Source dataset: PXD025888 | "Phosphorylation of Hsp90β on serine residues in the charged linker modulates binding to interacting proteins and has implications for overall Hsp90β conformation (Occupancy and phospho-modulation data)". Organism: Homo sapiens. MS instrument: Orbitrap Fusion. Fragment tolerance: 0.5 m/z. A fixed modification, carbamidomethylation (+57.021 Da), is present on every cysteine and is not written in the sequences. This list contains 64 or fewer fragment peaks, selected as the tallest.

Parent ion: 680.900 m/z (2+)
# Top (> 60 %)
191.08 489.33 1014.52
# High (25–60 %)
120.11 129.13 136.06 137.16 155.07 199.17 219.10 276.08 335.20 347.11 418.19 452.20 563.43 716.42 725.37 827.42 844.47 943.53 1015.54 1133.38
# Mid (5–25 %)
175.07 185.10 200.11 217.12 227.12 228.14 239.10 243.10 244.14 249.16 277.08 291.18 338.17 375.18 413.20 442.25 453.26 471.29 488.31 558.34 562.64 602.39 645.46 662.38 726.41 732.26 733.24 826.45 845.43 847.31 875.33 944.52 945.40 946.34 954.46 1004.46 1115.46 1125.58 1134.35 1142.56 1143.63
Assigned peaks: 155.07 [y1 +K[Label:13C(6)15N(2)]] | 291.18 [y2 +K[Label:13C(6)15N(2)]] | 489.33 [y4 +PT] | 602.39 [y5 +L] | 716.42 [y6 +N] | 844.47 [y7 +Q] | 943.53 [y8 +V] | 1014.52 [y9 +A] | 1142.56 [y10 +Q] | 219.10 [b2 +AF] | 347.11 [b3 +Q] | 418.19 [b4 +A] | 137.16 [y1-18] | 375.18 [y3-17] | 471.29 [y4-18] | 826.45 [y7-18] | 827.42 [y7-17] | 1125.58 [y10-17] | 191.08 [a2] | 120.11 [F immonium] | 845.43 [y7 13C] | 944.52 [y8 13C] | 1015.54 [y9 13C] | 1143.63 [y10 13C]
Hits:
  AFQAVQNLPTK[Label:13C(6)15N(2)]K[Label:13C(6)15N(2)] | 99%
Modifications: a heavy SILAC label on K11 and a heavy SILAC label on K12
Elemental formula: C49[13C]12H101N13[15N]4O17
Share of listed intensity explained: 51%
Protein: Rho GTPase-activating protein 18 (ARHGAP18, Q8N392)
Measured neutral mass: 1359.785 Da
Order not shown by the fragments: A1-F2, P9-T10